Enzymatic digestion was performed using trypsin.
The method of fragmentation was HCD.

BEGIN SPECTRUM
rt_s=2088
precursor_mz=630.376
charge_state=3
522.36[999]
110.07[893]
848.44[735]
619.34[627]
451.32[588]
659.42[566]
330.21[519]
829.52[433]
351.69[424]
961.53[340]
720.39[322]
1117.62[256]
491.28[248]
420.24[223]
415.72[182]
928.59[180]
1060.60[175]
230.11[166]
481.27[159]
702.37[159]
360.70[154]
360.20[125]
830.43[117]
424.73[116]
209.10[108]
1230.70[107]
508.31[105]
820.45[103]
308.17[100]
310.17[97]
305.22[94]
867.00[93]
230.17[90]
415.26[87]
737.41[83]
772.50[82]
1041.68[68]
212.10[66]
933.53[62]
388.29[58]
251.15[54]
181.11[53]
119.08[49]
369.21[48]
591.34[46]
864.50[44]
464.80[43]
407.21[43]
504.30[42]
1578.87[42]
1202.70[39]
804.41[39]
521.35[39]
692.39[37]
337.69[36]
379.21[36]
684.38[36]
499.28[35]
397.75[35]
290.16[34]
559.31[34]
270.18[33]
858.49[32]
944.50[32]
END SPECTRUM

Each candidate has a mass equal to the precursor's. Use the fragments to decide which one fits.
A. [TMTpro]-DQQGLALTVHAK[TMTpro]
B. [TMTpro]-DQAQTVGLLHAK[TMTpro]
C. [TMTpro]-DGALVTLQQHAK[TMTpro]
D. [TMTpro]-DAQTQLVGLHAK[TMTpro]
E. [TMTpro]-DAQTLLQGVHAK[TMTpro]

[TMTpro]-DAQTQLVGLHAK[TMTpro] (D). Number of matched b and y ions: 7 for A, 12 for B, 7 for C, 20 for D and 10 for E.

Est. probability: 99%
Identified fragments:
110.07	immonium H
181.11	int(HA-CO)
209.10	int(HA)
212.10	int(QT-H2O)
230.11	int(QT)
251.15	int(LH)
270.18	int(LVG)
305.22	intact tag
308.17	int(GLH)
330.21	y3++
379.21	int(GLHA)
415.26	y5++
420.24	b1
451.32	y1
464.80	y6++
491.28	b2
522.36	y2
591.34	a3
619.34	b3
659.42	y3
684.38	b10++
692.39	a4
702.37	b4-H2O
720.39	b4
772.50	y4
820.45	a5
829.52	y5
830.43	b5-H2O
848.44	b5
928.59	y6
933.53	a6
944.50	b6-NH3
961.53	b6
1041.68	y7
1060.60	b7
1117.62	b8
1202.70	a9
1230.70	b9